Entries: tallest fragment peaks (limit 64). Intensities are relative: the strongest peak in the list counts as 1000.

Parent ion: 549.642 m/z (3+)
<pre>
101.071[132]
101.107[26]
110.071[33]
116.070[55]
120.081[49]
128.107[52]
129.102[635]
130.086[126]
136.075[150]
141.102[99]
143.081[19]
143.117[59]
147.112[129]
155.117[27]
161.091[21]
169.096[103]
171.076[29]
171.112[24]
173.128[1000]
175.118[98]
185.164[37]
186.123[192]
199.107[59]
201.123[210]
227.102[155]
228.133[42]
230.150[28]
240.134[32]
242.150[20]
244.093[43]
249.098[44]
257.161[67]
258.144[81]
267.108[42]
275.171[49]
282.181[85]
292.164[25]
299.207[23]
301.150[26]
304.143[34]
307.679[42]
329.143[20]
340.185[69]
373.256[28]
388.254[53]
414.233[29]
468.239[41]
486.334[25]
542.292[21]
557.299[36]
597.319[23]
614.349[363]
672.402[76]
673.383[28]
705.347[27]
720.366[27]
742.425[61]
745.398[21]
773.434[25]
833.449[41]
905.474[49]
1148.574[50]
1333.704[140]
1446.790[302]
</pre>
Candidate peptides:
1. TVIK[+57.0215]DQYKPEIQK: medium
Observed mass: 1645.904 Da
Interpreted peaks: 101.071 -> immonium Q | 101.107 -> immonium K | 129.102 -> y1-H2O | 130.086 -> y1-NH3 | 136.075 -> immonium Y | 147.112 -> y1 | 173.128 -> a2 | 199.107 -> PE-CO internal | 201.123 -> b2 | 227.102 -> PE internal | 242.150 -> IQ internal | 244.093 -> DQ internal | 257.161 -> y2-H2O | 258.144 -> y2-NH3 | 275.171 -> y2 | 292.164 -> YK internal | 299.207 -> IK[+57.0215] internal | 301.150 -> K[+57.0215]D internal | 307.679 -> b5++ | 340.185 -> PEI internal | 388.254 -> y3 | 414.233 -> IK[+57.0215]D internal | 542.292 -> IK[+57.0215]DQ internal | 557.299 -> b9-NH3++ | 597.319 -> b5-NH3 | 614.349 -> b5 | 773.434 -> y12++ | 905.474 -> b7 | 1333.704 -> y10 | 1446.790 -> y11

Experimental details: Digestion enzyme: trypsin. Source instrument: Q Exactive. Peaks come from MaxQuant's processed lists, in which most multiply charged fragments are given as 1+.